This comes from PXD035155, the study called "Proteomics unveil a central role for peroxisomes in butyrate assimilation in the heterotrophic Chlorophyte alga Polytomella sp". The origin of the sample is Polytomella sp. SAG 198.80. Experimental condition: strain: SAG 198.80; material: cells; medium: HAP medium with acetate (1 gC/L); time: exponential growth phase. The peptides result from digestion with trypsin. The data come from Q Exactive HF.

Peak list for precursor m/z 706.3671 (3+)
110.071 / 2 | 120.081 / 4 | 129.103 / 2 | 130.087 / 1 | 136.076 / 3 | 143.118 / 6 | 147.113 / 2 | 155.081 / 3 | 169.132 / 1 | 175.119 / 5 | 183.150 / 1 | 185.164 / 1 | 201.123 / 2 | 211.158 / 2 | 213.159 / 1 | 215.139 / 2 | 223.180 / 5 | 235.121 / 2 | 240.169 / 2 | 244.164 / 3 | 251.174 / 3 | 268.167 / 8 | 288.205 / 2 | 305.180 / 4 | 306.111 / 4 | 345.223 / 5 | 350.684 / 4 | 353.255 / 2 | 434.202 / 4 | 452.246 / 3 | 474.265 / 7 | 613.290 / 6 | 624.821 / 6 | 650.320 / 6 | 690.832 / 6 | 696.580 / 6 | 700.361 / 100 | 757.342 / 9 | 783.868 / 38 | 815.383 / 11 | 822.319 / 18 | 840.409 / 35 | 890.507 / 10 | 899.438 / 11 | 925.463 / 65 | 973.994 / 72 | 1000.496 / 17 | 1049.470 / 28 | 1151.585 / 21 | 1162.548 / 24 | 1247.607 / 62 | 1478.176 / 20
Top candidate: GIPGLLWETSLLDPEEGIR + a sodium ion in place of a proton (+21.982 Da) (site open) (0.90)
Peak labels:
175.119: y1
288.205: y2
345.223: y3
474.265: y4
700.361: y6
350.684: y6++
815.383: y7
690.832: y12++
783.868: y13++
840.409: y14++
925.463: y16++
973.994: y17++
268.167: b3
143.118: a2
240.169: a3
155.081: internal PG
201.123: internal SL